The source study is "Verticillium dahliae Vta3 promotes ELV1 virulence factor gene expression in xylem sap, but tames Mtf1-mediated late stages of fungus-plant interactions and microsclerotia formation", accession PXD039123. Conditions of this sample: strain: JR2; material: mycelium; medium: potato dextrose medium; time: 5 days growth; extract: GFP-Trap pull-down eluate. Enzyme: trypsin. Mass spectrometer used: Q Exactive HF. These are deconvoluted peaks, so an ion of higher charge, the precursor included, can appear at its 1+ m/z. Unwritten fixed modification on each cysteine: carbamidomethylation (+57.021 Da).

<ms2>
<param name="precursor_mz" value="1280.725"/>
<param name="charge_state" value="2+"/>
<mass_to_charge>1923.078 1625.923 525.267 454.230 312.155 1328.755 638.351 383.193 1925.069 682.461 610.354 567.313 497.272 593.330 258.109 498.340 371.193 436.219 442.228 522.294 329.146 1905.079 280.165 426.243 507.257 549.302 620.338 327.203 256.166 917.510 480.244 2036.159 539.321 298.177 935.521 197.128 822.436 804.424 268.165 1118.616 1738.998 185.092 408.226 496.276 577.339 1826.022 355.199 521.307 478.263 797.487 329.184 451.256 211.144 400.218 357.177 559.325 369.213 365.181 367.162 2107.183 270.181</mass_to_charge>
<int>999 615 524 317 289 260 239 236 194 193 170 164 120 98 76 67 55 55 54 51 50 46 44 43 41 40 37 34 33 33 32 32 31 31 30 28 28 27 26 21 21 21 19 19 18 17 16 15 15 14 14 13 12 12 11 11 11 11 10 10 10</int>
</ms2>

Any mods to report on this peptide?
None.

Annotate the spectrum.
mz,ion
1923.078,y18
1625.923,y15
525.267,b6
454.230,b5
312.155,internal PVD
1328.755,y12
638.351,b7
383.193,b4
682.461,y6
610.354,a7
567.313,internal PVDAAI
497.272,a6
258.109,internal DAA
498.340,y4
371.193,internal DAAI
436.219,b5-H2O
1905.079,y18-H2O
280.165,internal IPS-H2O
507.257,b6-H2O
620.338,b7-H2O
256.166,internal AAI
917.510,b10-H2O
2036.159,y19
298.177,internal IPS
935.521,b10
197.128,internal PV
822.436,b9
804.424,b9-H2O
268.165,b3
1118.616,y10
1738.998,y16
185.092,internal PS
1826.022,y17
355.199,a4
797.487,y7
211.144,internal IP
357.177,internal VDAA
369.213,internal AIPS
365.181,b4-H2O

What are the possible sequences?
APVDAAIPSIPSIPISYADALPILR
Certainty: very strong
Runners-up: none found

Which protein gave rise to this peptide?
Glutamate carboxypeptidase (VDGE_01015, A0A444S9U1), residues 380 to 404 (shared; other genes: 1).